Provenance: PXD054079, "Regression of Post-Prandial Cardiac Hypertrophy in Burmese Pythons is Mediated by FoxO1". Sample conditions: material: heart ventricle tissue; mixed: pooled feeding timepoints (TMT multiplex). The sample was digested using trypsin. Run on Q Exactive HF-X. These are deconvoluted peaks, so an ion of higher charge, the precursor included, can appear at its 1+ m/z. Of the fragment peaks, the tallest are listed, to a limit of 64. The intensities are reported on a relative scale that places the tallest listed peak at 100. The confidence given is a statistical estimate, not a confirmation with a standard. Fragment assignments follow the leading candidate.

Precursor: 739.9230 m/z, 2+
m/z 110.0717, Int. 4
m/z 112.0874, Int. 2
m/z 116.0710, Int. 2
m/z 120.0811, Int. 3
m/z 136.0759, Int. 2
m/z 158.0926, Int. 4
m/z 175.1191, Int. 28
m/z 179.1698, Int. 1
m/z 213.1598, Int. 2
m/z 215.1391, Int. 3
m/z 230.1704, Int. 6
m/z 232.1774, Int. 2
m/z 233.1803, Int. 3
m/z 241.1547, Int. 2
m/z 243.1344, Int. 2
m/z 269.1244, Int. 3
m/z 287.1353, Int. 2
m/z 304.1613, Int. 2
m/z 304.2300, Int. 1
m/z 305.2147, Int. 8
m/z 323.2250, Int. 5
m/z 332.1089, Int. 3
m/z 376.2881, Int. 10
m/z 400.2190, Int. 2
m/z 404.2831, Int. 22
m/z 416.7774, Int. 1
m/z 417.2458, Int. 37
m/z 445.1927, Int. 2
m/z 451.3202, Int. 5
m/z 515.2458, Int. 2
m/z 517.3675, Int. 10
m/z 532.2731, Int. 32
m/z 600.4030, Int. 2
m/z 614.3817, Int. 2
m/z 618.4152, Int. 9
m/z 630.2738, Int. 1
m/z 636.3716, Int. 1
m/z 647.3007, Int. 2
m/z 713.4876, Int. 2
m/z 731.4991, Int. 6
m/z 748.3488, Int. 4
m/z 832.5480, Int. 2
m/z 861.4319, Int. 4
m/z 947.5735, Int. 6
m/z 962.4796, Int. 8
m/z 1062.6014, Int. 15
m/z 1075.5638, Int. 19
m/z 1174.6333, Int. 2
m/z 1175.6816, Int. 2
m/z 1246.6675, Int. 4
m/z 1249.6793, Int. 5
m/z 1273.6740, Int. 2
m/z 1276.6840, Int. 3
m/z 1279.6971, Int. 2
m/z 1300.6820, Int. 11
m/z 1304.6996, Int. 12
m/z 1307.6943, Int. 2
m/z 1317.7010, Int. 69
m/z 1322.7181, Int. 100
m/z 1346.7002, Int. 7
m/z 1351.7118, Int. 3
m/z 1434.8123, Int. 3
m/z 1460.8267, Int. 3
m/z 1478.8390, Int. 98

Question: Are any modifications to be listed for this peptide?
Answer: Yes, the peptide bears a TMTpro tag on the N-terminus.

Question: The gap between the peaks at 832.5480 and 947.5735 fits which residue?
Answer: Taking the difference yields 115.0255, in agreement with aspartate (D), residue mass 115.0269.

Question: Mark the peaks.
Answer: imm R-17 112.0874; y1-17 158.0926; y1 175.1191; y2-17 287.1353; y2 304.1613; intact tag 305.2147; internal TDD 332.1089; a1 376.2881; y3-17 400.2190; b1 404.2831; y3 417.2458; internal LTDD 445.1927; y4-17 515.2458; b2 517.3675; y4 532.2731; b3-18 600.4030; b3 618.4152; y5-17 630.2738; y5 647.3007; b4-18 713.4876; b4 731.4991; y6 748.3488; b5 832.5480; y7 861.4319; b6 947.5735; y8 962.4796; b7 1062.6014; y9 1075.5638; b8 1175.6816; precursor 1478.8390

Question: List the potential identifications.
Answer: (tmtpro)-VLTLTDDLER
Probability: 0.99

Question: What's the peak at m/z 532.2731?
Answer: At m/z 532.2731 the ion is y4, which denotes the last 4 residues (DLER), charge 1+.

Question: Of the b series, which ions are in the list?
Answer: b1, b2, b3, b4, b5, b6, b7 and b8.

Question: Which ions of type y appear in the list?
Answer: y1, y2, y3, y4, y5, y6, y7, y8 and y9.